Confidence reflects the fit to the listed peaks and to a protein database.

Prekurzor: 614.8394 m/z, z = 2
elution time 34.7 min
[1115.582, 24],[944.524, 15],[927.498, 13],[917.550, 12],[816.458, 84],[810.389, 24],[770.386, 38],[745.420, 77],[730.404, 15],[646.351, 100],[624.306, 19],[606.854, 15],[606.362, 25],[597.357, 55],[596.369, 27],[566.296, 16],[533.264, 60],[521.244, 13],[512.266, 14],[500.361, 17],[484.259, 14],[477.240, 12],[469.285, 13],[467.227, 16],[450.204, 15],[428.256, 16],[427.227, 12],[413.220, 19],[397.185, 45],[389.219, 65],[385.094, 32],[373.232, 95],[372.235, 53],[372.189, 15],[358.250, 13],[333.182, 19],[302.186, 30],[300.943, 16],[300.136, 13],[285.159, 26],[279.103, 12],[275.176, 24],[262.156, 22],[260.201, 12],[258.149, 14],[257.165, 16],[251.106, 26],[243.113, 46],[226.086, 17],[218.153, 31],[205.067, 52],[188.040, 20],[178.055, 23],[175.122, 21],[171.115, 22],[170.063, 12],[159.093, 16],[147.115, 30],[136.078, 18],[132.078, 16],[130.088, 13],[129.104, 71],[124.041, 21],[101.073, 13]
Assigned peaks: y1 147.115 | y2 218.153 | y3 333.182 | y5 533.264 | y6 646.351 | y7 745.420 | y8 816.458 | y9 944.524 | y11 1115.582 | b2 171.115 | b3 285.159 | b4 413.220 | b5 484.259 | y1-H2O 129.104 | y1-NH3 130.088 | y9-NH3 927.498 | b5-NH3 467.227 | b6-NH3 566.296 | a3 257.165 | int. GNQ 300.136 | imm Q 101.073
Sequence: LGNQAVIAEDAK, 99%
Chemical formula: C52H89N15O19
Monoisotopic mass: 1227.6459 Da
Organism: Carnobacterium maltaromaticum
Neutral mass: 1227.664 Da

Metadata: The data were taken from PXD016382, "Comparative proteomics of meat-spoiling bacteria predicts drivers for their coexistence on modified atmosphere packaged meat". Sample conditions: material: bacterial cells; medium: meat simulation medium; time: exponential growth phase. The digestion used trypsin. The mass spectrometer used was Q Exactive HF-X, with HCD as the fragmentation method.